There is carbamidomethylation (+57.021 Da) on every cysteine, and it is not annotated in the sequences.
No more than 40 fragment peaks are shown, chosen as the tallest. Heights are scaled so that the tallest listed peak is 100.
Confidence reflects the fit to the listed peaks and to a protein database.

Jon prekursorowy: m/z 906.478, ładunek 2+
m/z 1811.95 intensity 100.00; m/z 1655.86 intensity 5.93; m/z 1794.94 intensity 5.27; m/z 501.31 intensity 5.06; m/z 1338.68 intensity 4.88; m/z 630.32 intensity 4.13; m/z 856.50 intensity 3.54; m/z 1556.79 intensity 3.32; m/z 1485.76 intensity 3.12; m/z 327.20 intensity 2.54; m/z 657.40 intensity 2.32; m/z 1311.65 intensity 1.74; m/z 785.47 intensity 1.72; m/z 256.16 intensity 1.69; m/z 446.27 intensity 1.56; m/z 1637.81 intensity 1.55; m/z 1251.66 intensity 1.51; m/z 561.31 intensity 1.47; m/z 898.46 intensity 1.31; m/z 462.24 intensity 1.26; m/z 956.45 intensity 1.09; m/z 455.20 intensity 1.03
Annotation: 501.31 y(5); 657.40 y(7) +GV; 785.47 y(8) +Q; 856.50 y(9) +A; 1251.66 y(13); 1338.68 y(14) +S; 1485.76 y(15) +F; 1556.79 y(16) +A; 1655.86 y(17) +V; 256.16 b(3) +GVV; 327.20 b(4) +A; 561.31 b(6) +FS; 956.45 b(10); 1311.65 b(14); 1637.81 b(18); 630.32 b(7)-H2O; 1811.95 p
Best candidate: GVVAFSSGNHAQGVALAAR (confidence 0.99)
Calculated monoisotopic mass: 1810.9438 Da
Bonds covered: 10 of 18
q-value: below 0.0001
From protein: Threo-3-hydroxyaspartate ammonia-lyase (CCNA_03203, A0A0H3CCI7)
Protein positions: 71-89
Taxon: Caulobacter vibrioides
Neutral mass: 1810.941 Da

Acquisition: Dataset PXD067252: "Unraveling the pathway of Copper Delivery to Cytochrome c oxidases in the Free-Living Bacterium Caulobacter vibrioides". The biological source of the sample is Caulobacter vibrioides NA1000. The sample: strain: NA1000; material: whole cells. Proteins were proteolysed with trypsin. Tandem mass spectra were obtained on timsTOF Pro.